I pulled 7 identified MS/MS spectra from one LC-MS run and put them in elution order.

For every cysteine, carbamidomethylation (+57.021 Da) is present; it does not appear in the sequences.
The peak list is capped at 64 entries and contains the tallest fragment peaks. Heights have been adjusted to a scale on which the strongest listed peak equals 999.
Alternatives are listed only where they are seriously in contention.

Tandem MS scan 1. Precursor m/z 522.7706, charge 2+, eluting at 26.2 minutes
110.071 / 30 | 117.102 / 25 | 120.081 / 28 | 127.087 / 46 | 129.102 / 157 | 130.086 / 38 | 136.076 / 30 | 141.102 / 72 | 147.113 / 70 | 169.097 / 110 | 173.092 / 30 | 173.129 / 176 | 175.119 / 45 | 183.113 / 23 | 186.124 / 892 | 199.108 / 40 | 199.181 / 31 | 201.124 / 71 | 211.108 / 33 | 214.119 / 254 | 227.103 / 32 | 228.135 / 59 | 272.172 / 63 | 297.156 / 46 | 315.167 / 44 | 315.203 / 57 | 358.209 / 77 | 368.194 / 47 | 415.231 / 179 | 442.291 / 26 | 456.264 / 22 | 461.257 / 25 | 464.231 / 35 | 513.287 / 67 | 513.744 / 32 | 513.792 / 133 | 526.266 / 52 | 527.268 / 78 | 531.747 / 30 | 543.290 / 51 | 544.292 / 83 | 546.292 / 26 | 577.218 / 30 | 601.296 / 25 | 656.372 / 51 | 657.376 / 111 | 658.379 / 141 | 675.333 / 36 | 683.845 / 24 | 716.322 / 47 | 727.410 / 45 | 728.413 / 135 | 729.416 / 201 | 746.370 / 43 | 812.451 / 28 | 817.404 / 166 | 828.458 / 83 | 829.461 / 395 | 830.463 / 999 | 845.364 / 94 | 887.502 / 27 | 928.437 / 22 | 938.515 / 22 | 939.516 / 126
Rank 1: VQAAEEELR
Estimated probability: 90%
Chemical formula: C43H73N13O17
Bonds covered: 5 of 8
Peak identities:
110.071 / 30 <unknown> | 117.102 / 25 <unknown> | 120.081 / 28 <unknown> | 127.087 / 46 <unknown> | 129.102 / 157 <unknown> | 130.086 / 38 <unknown> | 136.076 / 30 <unknown> | 141.102 / 72 <unknown> | 147.113 / 70 <unknown> | 169.097 / 110 <unknown> | 173.092 / 30 <unknown> | 173.129 / 176 <unknown> | 175.119 / 45 <y1> | 183.113 / 23 <unknown> | 186.124 / 892 <unknown> | 199.108 / 40 <unknown> | 199.181 / 31 <unknown> | 201.124 / 71 <unknown> | 211.108 / 33 <b2-NH3> | 214.119 / 254 <unknown> | 227.103 / 32 <unknown> | 228.135 / 59 <b2> | 272.172 / 63 <unknown> | 297.156 / 46 <unknown> | 315.167 / 44 <unknown> | 315.203 / 57 <unknown> | 358.209 / 77 <unknown> | 368.194 / 47 <unknown> | 415.231 / 179 <unknown> | 442.291 / 26 <unknown> | 456.264 / 22 <unknown> | 461.257 / 25 <unknown> | 464.231 / 35 <y8-H2O^2+> | 513.287 / 67 <unknown> | 513.744 / 32 <unknown> | 513.792 / 133 <unknown> | 526.266 / 52 <unknown> | 527.268 / 78 <unknown> | 531.747 / 30 <unknown> | 543.290 / 51 <unknown> | 544.292 / 83 <unknown> | 546.292 / 26 <y4> | 577.218 / 30 <unknown> | 601.296 / 25 <unknown> | 656.372 / 51 <unknown> | 657.376 / 111 <unknown> | 658.379 / 141 <unknown> | 675.333 / 36 <y5> | 683.845 / 24 <unknown> | 716.322 / 47 <unknown> | 727.410 / 45 <unknown> | 728.413 / 135 <unknown> | 729.416 / 201 <unknown> | 746.370 / 43 <y6> | 812.451 / 28 <unknown> | 817.404 / 166 <y7> | 828.458 / 83 <unknown> | 829.461 / 395 <unknown> | 830.463 / 999 <unknown> | 845.364 / 94 <unknown> | 887.502 / 27 <unknown> | 928.437 / 22 <y8-NH3> | 938.515 / 22 <unknown> | 939.516 / 126 <unknown>
Probably mixed in: NVTAIQGPGGK (2+, m/z 521.29): y1 147.11, b2 214.12, b3 315.17, y4 358.21, y5 415.23, y6 543.29, y7 656.37, y8 727.41, y9 828.46

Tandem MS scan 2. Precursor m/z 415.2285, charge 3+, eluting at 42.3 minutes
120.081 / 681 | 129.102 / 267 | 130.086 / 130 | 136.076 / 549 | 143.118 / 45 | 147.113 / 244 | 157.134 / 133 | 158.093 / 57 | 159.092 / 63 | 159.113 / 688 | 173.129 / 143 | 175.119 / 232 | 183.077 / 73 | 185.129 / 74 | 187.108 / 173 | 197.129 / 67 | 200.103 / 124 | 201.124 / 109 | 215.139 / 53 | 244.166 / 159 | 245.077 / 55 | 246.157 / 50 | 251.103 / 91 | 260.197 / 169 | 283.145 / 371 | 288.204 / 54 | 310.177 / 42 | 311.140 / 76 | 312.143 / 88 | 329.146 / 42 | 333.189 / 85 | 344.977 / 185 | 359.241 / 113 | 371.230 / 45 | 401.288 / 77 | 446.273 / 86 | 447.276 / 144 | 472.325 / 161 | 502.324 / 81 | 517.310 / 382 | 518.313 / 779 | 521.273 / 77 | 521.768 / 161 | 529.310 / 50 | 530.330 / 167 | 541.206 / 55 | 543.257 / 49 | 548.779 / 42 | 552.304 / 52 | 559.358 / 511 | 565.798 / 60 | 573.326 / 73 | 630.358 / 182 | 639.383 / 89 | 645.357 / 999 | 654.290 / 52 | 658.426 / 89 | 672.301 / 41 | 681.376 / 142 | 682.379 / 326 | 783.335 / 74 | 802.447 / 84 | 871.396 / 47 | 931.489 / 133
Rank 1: IAQEYHLELK
Estimated probability: 99%
Chemical formula: C57H90N14O17
Bonds covered: 8 of 9
Peak identities:
120.081 / 681 <unknown> | 129.102 / 267 <y1-H2O> | 130.086 / 130 <y1-NH3> | 136.076 / 549 <immonium Y> | 143.118 / 45 <unknown> | 147.113 / 244 <y1> | 157.134 / 133 <a2> | 158.093 / 57 <unknown> | 159.092 / 63 <unknown> | 159.113 / 688 <unknown> | 173.129 / 143 <unknown> | 175.119 / 232 <unknown> | 183.077 / 73 <unknown> | 185.129 / 74 <b2> | 187.108 / 173 <unknown> | 197.129 / 67 <unknown> | 200.103 / 124 <unknown> | 201.124 / 109 <unknown> | 215.139 / 53 <unknown> | 244.166 / 159 <unknown> | 245.077 / 55 <unknown> | 246.157 / 50 <unknown> | 251.103 / 91 <unknown> | 260.197 / 169 <y2> | 283.145 / 371 <unknown> | 288.204 / 54 <unknown> | 310.177 / 42 <unknown> | 311.140 / 76 <unknown> | 312.143 / 88 <unknown> | 329.146 / 42 <unknown> | 333.189 / 85 <unknown> | 344.977 / 185 <unknown> | 359.241 / 113 <unknown> | 371.230 / 45 <y3-H2O> | 401.288 / 77 <unknown> | 446.273 / 86 <unknown> | 447.276 / 144 <unknown> | 472.325 / 161 <unknown> | 502.324 / 81 <y4> | 517.310 / 382 <unknown> | 518.313 / 779 <unknown> | 521.273 / 77 <y8-H2O^2+> | 521.768 / 161 <y8-NH3^2+> | 529.310 / 50 <unknown> | 530.330 / 167 <unknown> | 541.206 / 55 <unknown> | 543.257 / 49 <unknown> | 548.779 / 42 <unknown> | 552.304 / 52 <unknown> | 559.358 / 511 <unknown> | 565.798 / 60 <y9^2+> | 573.326 / 73 <unknown> | 630.358 / 182 <unknown> | 639.383 / 89 <y5> | 645.357 / 999 <unknown> | 654.290 / 52 <unknown> | 658.426 / 89 <unknown> | 672.301 / 41 <unknown> | 681.376 / 142 <unknown> | 682.379 / 326 <unknown> | 783.335 / 74 <unknown> | 802.447 / 84 <y6> | 871.396 / 47 <unknown> | 931.489 / 133 <y7>

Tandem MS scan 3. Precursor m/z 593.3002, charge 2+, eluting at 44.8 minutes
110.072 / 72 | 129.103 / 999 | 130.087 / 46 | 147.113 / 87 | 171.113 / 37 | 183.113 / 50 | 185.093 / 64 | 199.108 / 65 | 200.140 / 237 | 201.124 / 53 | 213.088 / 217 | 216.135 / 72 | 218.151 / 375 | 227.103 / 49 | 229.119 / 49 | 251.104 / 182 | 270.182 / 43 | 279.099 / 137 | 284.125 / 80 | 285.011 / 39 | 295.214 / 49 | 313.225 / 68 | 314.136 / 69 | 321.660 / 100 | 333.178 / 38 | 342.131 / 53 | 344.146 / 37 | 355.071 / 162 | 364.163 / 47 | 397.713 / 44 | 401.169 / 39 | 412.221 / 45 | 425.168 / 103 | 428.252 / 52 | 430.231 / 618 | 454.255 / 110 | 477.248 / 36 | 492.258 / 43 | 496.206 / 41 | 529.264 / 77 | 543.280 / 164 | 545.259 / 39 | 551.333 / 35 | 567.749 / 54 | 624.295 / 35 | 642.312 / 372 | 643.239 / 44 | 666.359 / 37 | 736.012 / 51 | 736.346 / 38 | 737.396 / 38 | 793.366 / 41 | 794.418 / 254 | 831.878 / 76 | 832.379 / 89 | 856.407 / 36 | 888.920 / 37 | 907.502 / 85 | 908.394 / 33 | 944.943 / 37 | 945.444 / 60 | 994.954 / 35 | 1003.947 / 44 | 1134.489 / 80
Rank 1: DYLGADTFKR
Estimated probability: 90%
Chemical formula: C53H80N14O17
Bonds covered: 5 of 9
Peak identities:
110.072 / 72 <unknown> | 129.103 / 999 <unknown> | 130.087 / 46 <unknown> | 147.113 / 87 <unknown> | 171.113 / 37 <unknown> | 183.113 / 50 <unknown> | 185.093 / 64 <unknown> | 199.108 / 65 <unknown> | 200.140 / 237 <unknown> | 201.124 / 53 <unknown> | 213.088 / 217 <unknown> | 216.135 / 72 <unknown> | 218.151 / 375 <unknown> | 227.103 / 49 <unknown> | 229.119 / 49 <unknown> | 251.104 / 182 <a2> | 270.182 / 43 <unknown> | 279.099 / 137 <b2> | 284.125 / 80 <unknown> | 285.011 / 39 <unknown> | 295.214 / 49 <unknown> | 313.225 / 68 <unknown> | 314.136 / 69 <unknown> | 321.660 / 100 <unknown> | 333.178 / 38 <unknown> | 342.131 / 53 <unknown> | 344.146 / 37 <unknown> | 355.071 / 162 <unknown> | 364.163 / 47 <unknown> | 397.713 / 44 <y7^2+> | 401.169 / 39 <unknown> | 412.221 / 45 <unknown> | 425.168 / 103 <unknown> | 428.252 / 52 <unknown> | 430.231 / 618 <unknown> | 454.255 / 110 <y8^2+> | 477.248 / 36 <unknown> | 492.258 / 43 <unknown> | 496.206 / 41 <unknown> | 529.264 / 77 <unknown> | 543.280 / 164 <unknown> | 545.259 / 39 <unknown> | 551.333 / 35 <y4> | 567.749 / 54 <unknown> | 624.295 / 35 <unknown> | 642.312 / 372 <unknown> | 643.239 / 44 <unknown> | 666.359 / 37 <y5> | 736.012 / 51 <unknown> | 736.346 / 38 <unknown> | 737.396 / 38 <y6> | 793.366 / 41 <unknown> | 794.418 / 254 <y7> | 831.878 / 76 <unknown> | 832.379 / 89 <unknown> | 856.407 / 36 <unknown> | 888.920 / 37 <unknown> | 907.502 / 85 <y8> | 908.394 / 33 <unknown> | 944.943 / 37 <unknown> | 945.444 / 60 <unknown> | 994.954 / 35 <unknown> | 1003.947 / 44 <unknown> | 1134.489 / 80 <unknown>

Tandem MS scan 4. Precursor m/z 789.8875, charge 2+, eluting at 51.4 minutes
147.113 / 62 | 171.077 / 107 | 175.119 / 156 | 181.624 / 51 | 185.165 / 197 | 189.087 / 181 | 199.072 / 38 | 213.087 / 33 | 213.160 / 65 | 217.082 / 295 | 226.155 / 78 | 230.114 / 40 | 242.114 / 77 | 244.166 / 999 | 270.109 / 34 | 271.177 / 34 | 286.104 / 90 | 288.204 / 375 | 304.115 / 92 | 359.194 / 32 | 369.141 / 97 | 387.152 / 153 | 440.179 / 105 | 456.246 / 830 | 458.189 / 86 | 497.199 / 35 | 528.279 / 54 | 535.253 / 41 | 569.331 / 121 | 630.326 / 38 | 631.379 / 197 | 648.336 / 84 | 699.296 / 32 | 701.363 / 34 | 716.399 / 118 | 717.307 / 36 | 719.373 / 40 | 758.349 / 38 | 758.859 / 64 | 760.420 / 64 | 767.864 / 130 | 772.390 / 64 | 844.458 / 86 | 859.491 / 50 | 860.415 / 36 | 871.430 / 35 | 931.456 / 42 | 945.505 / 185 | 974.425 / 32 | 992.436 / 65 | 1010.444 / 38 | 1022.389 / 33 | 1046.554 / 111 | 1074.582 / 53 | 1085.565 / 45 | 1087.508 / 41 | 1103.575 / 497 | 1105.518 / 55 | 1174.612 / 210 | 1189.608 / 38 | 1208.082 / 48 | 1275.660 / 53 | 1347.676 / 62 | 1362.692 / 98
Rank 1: SESTAGTTQFIPDPK
Estimated probability: 99%
Chemical formula: C68H107N17O26
Bonds covered: 13 of 14
Peak identities:
147.113 / 62 <y1> | 171.077 / 107 <unknown> | 175.119 / 156 <unknown> | 181.624 / 51 <unknown> | 185.165 / 197 <unknown> | 189.087 / 181 <a2> | 199.072 / 38 <b2-H2O> | 213.087 / 33 <int PD> | 213.160 / 65 <unknown> | 217.082 / 295 <b2> | 226.155 / 78 <y2-H2O> | 230.114 / 40 <int TQ> | 242.114 / 77 <unknown> | 244.166 / 999 <y2> | 270.109 / 34 <unknown> | 271.177 / 34 <unknown> | 286.104 / 90 <b3-H2O> | 288.204 / 375 <unknown> | 304.115 / 92 <b3> | 359.194 / 32 <y3> | 369.141 / 97 <unknown> | 387.152 / 153 <b4-H2O> | 440.179 / 105 <unknown> | 456.246 / 830 <y4> | 458.189 / 86 <b5-H2O> | 497.199 / 35 <unknown> | 528.279 / 54 <unknown> | 535.253 / 41 <unknown> | 569.331 / 121 <y5> | 630.326 / 38 <unknown> | 631.379 / 197 <unknown> | 648.336 / 84 <unknown> | 699.296 / 32 <unknown> | 701.363 / 34 <unknown> | 716.399 / 118 <y6> | 717.307 / 36 <b8-H2O> | 719.373 / 40 <unknown> | 758.349 / 38 <unknown> | 758.859 / 64 <unknown> | 760.420 / 64 <unknown> | 767.864 / 130 <unknown> | 772.390 / 64 <unknown> | 844.458 / 86 <y7> | 859.491 / 50 <unknown> | 860.415 / 36 <unknown> | 871.430 / 35 <unknown> | 931.456 / 42 <unknown> | 945.505 / 185 <y8> | 974.425 / 32 <unknown> | 992.436 / 65 <b10-H2O> | 1010.444 / 38 <b10> | 1022.389 / 33 <unknown> | 1046.554 / 111 <y9> | 1074.582 / 53 <unknown> | 1085.565 / 45 <y10-H2O> | 1087.508 / 41 <unknown> | 1103.575 / 497 <y10> | 1105.518 / 55 <b11-H2O> | 1174.612 / 210 <y11> | 1189.608 / 38 <unknown> | 1208.082 / 48 <unknown> | 1275.660 / 53 <y12> | 1347.676 / 62 <unknown> | 1362.692 / 98 <y13>

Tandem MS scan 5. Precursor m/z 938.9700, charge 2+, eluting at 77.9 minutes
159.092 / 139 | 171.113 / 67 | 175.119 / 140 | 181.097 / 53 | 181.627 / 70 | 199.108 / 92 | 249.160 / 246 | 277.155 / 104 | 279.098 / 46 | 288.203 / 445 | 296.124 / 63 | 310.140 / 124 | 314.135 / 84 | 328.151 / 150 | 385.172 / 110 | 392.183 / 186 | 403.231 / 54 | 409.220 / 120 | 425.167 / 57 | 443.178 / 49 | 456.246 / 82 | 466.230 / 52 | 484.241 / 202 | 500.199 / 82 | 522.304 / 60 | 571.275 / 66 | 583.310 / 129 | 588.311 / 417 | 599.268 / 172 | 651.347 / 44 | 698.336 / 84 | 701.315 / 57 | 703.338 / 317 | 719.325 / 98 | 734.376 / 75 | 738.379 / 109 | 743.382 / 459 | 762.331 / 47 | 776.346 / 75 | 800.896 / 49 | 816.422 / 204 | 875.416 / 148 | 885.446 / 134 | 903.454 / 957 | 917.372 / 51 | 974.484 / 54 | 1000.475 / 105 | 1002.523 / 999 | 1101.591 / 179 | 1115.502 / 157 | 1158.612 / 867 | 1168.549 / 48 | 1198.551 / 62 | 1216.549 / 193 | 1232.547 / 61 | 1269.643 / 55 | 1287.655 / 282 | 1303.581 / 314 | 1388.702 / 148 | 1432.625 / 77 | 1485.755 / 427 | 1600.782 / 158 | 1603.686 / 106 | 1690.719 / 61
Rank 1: LYDPTEGVVSIDGQDIR
Estimated probability: 99%
Chemical formula: C81H129N21O30
Bonds covered: 14 of 16
Peak identities:
159.092 / 139 <unknown> | 171.113 / 67 <int PT-CO> | 175.119 / 140 <y1> | 181.097 / 53 <int PT-H2O> | 181.627 / 70 <unknown> | 199.108 / 92 <int PT> | 249.160 / 246 <a2> | 277.155 / 104 <b2> | 279.098 / 46 <int YD> | 288.203 / 445 <y2> | 296.124 / 63 <int DPT-H2O> | 310.140 / 124 <int PTE-H2O> | 314.135 / 84 <int DPT> | 328.151 / 150 <int PTE> | 385.172 / 110 <int PTEG> | 392.183 / 186 <b3> | 403.231 / 54 <y3> | 409.220 / 120 <unknown> | 425.167 / 57 <unknown> | 443.178 / 49 <int DPTE> | 456.246 / 82 <unknown> | 466.230 / 52 <unknown> | 484.241 / 202 <int PTEGV> | 500.199 / 82 <unknown> | 522.304 / 60 <unknown> | 571.275 / 66 <unknown> | 583.310 / 129 <int PTEGVV> | 588.311 / 417 <y5> | 599.268 / 172 <unknown> | 651.347 / 44 <unknown> | 698.336 / 84 <unknown> | 701.315 / 57 <b6-H2O> | 703.338 / 317 <y6> | 719.325 / 98 <b6> | 734.376 / 75 <y14-H2O^2+> | 738.379 / 109 <unknown> | 743.382 / 459 <y14^2+> | 762.331 / 47 <unknown> | 776.346 / 75 <b7> | 800.896 / 49 <y15^2+> | 816.422 / 204 <y7> | 875.416 / 148 <b8> | 885.446 / 134 <y8-H2O> | 903.454 / 957 <y8> | 917.372 / 51 <unknown> | 974.484 / 54 <b9> | 1000.475 / 105 <unknown> | 1002.523 / 999 <y9> | 1101.591 / 179 <y10> | 1115.502 / 157 <unknown> | 1158.612 / 867 <y11> | 1168.549 / 48 <unknown> | 1198.551 / 62 <unknown> | 1216.549 / 193 <unknown> | 1232.547 / 61 <unknown> | 1269.643 / 55 <y12-H2O> | 1287.655 / 282 <y12> | 1303.581 / 314 <unknown> | 1388.702 / 148 <y13> | 1432.625 / 77 <unknown> | 1485.755 / 427 <y14> | 1600.782 / 158 <y15> | 1603.686 / 106 <unknown> | 1690.719 / 61 <unknown>
Probably mixed in: WSGNESTDDFSELSFR (2+, m/z 938.90): y3 409.22, y4 522.30, y5 651.35, y6 738.38, y8 1000.48, y9 1115.50, y10 1216.55, y11 1303.58, y12 1432.63, y14 1603.69, y15 1690.72

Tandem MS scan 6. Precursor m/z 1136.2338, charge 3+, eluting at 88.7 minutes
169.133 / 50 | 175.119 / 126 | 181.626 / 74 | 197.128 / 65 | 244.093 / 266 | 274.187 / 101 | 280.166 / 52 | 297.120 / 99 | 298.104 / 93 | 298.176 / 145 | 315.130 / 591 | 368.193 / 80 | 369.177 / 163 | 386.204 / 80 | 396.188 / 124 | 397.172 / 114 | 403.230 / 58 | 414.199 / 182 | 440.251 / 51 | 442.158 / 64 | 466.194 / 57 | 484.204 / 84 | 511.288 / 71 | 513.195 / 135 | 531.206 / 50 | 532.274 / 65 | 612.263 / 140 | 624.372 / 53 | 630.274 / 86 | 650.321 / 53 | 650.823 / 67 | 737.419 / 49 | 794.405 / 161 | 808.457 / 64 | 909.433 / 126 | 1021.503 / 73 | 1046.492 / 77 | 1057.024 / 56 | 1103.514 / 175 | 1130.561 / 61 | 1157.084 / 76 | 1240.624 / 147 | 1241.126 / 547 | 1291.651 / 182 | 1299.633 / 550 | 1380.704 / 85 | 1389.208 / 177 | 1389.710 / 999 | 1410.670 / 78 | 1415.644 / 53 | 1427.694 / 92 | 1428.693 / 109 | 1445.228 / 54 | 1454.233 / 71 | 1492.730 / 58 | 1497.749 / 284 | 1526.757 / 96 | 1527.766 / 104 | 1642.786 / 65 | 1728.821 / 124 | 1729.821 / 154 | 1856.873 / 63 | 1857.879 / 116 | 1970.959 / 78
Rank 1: QDAVSEPVTPASLAALQSDVQPVGHDYVEEVR
Estimated probability: 99%
Chemical formula: C147H232N40O53
Bonds covered: 18 of 31
Peak identities:
169.133 / 50 <int PV-CO> | 175.119 / 126 <y1> | 181.626 / 74 <unknown> | 197.128 / 65 <int PV> | 244.093 / 266 <b2> | 274.187 / 101 <y2> | 280.166 / 52 <int PVT-H2O> | 297.120 / 99 <b3-H2O> | 298.104 / 93 <b3-NH3> | 298.176 / 145 <int PVT> | 315.130 / 591 <b3> | 368.193 / 80 <unknown> | 369.177 / 163 <unknown> | 386.204 / 80 <y3-NH3> | 396.188 / 124 <b4-H2O> | 397.172 / 114 <b4-NH3> | 403.230 / 58 <y3> | 414.199 / 182 <b4> | 440.251 / 51 <int PASLA> | 442.158 / 64 <unknown> | 466.194 / 57 <unknown> | 484.204 / 84 <b5-NH3> | 511.288 / 71 <int PASLAA> | 513.195 / 135 <unknown> | 531.206 / 50 <unknown> | 532.274 / 65 <y4> | 612.263 / 140 <b6-H2O> | 624.372 / 53 <unknown> | 630.274 / 86 <b6> | 650.321 / 53 <y11^2+> | 650.823 / 67 <y11^2+ isotope> | 737.419 / 49 <unknown> | 794.405 / 161 <y6> | 808.457 / 64 <unknown> | 909.433 / 126 <y7> | 1021.503 / 73 <unknown> | 1046.492 / 77 <y8> | 1057.024 / 56 <unknown> | 1103.514 / 175 <y9> | 1130.561 / 61 <precursor-NH3^3+> | 1157.084 / 76 <unknown> | 1240.624 / 147 <y23^2+> | 1241.126 / 547 <b25-NH3^2+> | 1291.651 / 182 <unknown> | 1299.633 / 550 <y11> | 1380.704 / 85 <y26-NH3^2+> | 1389.208 / 177 <y26^2+> | 1389.710 / 999 <unknown> | 1410.670 / 78 <y12-NH3> | 1415.644 / 53 <unknown> | 1427.694 / 92 <y12> | 1428.693 / 109 <y12 isotope> | 1445.228 / 54 <y27-NH3^2+> | 1454.233 / 71 <unknown> | 1492.730 / 58 <unknown> | 1497.749 / 284 <unknown> | 1526.757 / 96 <y13> | 1527.766 / 104 <y13 isotope> | 1642.786 / 65 <unknown> | 1728.821 / 124 <y15> | 1729.821 / 154 <y15 isotope> | 1856.873 / 63 <y16> | 1857.879 / 116 <y16 isotope> | 1970.959 / 78 <unknown>

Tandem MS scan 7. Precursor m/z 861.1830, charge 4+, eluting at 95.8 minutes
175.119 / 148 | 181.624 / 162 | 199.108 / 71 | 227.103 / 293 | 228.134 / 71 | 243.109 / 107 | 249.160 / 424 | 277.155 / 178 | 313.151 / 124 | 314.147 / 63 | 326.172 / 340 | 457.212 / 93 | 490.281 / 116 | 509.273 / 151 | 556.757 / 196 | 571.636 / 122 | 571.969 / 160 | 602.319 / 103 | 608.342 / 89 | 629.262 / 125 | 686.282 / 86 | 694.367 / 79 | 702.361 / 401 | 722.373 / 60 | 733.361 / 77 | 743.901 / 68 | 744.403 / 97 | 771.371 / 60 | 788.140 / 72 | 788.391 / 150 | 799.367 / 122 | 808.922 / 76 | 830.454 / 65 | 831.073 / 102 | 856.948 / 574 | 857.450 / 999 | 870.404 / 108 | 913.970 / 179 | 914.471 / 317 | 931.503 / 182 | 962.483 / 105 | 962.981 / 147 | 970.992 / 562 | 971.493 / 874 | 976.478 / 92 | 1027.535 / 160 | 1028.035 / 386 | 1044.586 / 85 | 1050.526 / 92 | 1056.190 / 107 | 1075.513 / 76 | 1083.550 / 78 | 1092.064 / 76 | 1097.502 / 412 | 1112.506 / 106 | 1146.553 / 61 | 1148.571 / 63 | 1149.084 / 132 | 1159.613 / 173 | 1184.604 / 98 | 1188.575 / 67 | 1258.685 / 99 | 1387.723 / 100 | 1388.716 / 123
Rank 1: YLPEVMGDGLANQINNPEVEVDITKPDMAIR
Estimated probability: 99%
Chemical formula: C149H241N39O50S2
Bonds covered: 19 of 30
Peak identities:
175.119 / 148 <y1> | 181.624 / 162 <unknown> | 199.108 / 71 <int PE-CO> | 227.103 / 293 <int PE> | 228.134 / 71 <int IN> | 243.109 / 107 <int NQ> | 249.160 / 424 <a2> | 277.155 / 178 <b2> | 313.151 / 124 <unknown> | 314.147 / 63 <int ANQ> | 326.172 / 340 <int PEV> | 457.212 / 93 <int PEVM> | 490.281 / 116 <y4> | 509.273 / 151 <unknown> | 556.757 / 196 <unknown> | 571.636 / 122 <y15^3+> | 571.969 / 160 <y15^3+ isotope> | 602.319 / 103 <b5> | 608.342 / 89 <unknown> | 629.262 / 125 <int PEVMGD> | 686.282 / 86 <unknown> | 694.367 / 79 <y12^2+> | 702.361 / 401 <y6> | 722.373 / 60 <unknown> | 733.361 / 77 <b6> | 743.901 / 68 <y13^2+> | 744.403 / 97 <y13^2+ isotope> | 771.371 / 60 <unknown> | 788.140 / 72 <unknown> | 788.391 / 150 <unknown> | 799.367 / 122 <unknown> | 808.922 / 76 <unknown> | 830.454 / 65 <y7> | 831.073 / 102 <unknown> | 856.948 / 574 <y15^2+> | 857.450 / 999 <y15^2+ isotope> | 870.404 / 108 <unknown> | 913.970 / 179 <y16^2+> | 914.471 / 317 <y8-NH3> | 931.503 / 182 <y8> | 962.483 / 105 <y17-NH3^2+> | 962.981 / 147 <y17-NH3^2+ isotope> | 970.992 / 562 <y17^2+> | 971.493 / 874 <y17^2+ isotope> | 976.478 / 92 <unknown> | 1027.535 / 160 <y18^2+> | 1028.035 / 386 <y18^2+ isotope> | 1044.586 / 85 <y9> | 1050.526 / 92 <unknown> | 1056.190 / 107 <unknown> | 1075.513 / 76 <b10> | 1083.550 / 78 <unknown> | 1092.064 / 76 <unknown> | 1097.502 / 412 <unknown> | 1112.506 / 106 <unknown> | 1146.553 / 61 <b11> | 1148.571 / 63 <unknown> | 1149.084 / 132 <unknown> | 1159.613 / 173 <y10> | 1184.604 / 98 <unknown> | 1188.575 / 67 <unknown> | 1258.685 / 99 <y11> | 1387.723 / 100 <y12> | 1388.716 / 123 <y12 isotope>

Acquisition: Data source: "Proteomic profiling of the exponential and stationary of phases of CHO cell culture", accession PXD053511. The sample was prepared from Cricetulus griseus. Sample details: strain: CHO-K1GS (non-antibody producing); material: cell pellet; medium: CD FortiCHO with 4 mM L-glutamine; treatment: cycloheximide before harvest; dose: 100 µg/ml for 5 min; time: 96 h (exponential phase). Protease for the digest: trypsin. Which instrument and fragmentation? Orbitrap Eclipse and HCD.